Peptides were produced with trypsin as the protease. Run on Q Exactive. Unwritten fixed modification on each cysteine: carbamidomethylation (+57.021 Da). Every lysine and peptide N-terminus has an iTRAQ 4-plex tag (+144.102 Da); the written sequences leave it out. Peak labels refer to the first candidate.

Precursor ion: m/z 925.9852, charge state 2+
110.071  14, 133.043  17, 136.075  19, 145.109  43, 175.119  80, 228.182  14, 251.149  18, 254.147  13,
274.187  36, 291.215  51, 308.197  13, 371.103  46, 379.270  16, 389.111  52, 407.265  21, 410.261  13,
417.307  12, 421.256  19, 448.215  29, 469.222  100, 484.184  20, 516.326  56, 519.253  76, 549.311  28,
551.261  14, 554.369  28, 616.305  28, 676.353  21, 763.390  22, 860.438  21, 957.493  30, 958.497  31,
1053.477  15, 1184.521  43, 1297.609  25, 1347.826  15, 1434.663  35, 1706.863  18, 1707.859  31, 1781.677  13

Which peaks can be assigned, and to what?
imm(H) 110.071
imm(Y) 136.075
whole tag 145.109
y1 175.119
b1 417.307
y3 469.222
b7++ 549.311
b2 554.369
y9 1053.477
y10 1184.521
y11 1297.609
y12 1434.663

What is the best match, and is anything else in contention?
KHIMGQNVADYMR (99%)